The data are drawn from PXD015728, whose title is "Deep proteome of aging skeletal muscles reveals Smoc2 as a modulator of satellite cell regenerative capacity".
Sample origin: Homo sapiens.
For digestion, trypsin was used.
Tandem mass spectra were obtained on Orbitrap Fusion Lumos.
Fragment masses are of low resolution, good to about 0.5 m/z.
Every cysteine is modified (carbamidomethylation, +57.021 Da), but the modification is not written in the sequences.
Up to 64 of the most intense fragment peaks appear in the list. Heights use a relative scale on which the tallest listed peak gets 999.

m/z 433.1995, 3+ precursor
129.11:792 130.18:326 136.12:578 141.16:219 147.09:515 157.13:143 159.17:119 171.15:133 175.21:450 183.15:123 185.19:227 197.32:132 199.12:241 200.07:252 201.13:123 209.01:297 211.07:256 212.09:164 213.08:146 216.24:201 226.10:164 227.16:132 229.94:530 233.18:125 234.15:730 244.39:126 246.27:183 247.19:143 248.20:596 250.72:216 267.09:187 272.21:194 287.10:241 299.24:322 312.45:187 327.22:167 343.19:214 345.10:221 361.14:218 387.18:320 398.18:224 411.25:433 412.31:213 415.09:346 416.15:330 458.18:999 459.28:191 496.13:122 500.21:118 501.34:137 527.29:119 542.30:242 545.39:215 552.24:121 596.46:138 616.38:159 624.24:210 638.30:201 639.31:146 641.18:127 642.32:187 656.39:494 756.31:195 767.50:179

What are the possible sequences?
ADRDPSNMYTK - 99%

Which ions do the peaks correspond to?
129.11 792 y1-18
130.18 326 n/a
136.12 578 immonium Y
141.16 219 n/a
147.09 515 y1
157.13 143 n/a
159.17 119 n/a
171.15 133 n/a
175.21 450 n/a
183.15 123 n/a
185.19 227 n/a
197.32 132 n/a
199.12 241 n/a
200.07 252 n/a
201.13 123 n/a
209.01 297 n/a
211.07 256 n/a
212.09 164 n/a
213.08 146 n/a
216.24 201 n/a
226.10 164 n/a
227.16 132 n/a
229.94 530 b4^2
233.18 125 n/a
234.15 730 n/a
244.39 126 n/a
246.27 183 n/a
247.19 143 n/a
248.20 596 y2
250.72 216 n/a
267.09 187 n/a
272.21 194 n/a
287.10 241 n/a
299.24 322 n/a
312.45 187 n/a
327.22 167 n/a
343.19 214 b3
345.10 221 n/a
361.14 218 n/a
387.18 320 n/a
398.18 224 n/a
411.25 433 y3
412.31 213 n/a
415.09 346 n/a
416.15 330 n/a
458.18 999 b4
459.28 191 b4 13C
496.13 122 n/a
500.21 118 n/a
501.34 137 n/a
527.29 119 n/a
542.30 242 y4
545.39 215 n/a
552.24 121 n/a
596.46 138 n/a
616.38 159 n/a
624.24 210 n/a
638.30 201 n/a
639.31 146 n/a
641.18 127 n/a
642.32 187 b6
656.39 494 y5
756.31 195 b7
767.50 179 n/a

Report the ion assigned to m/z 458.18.
Ion: b4. m/z: 458.18. Corresponds to the first 4 residues (ADRD), charge 1+.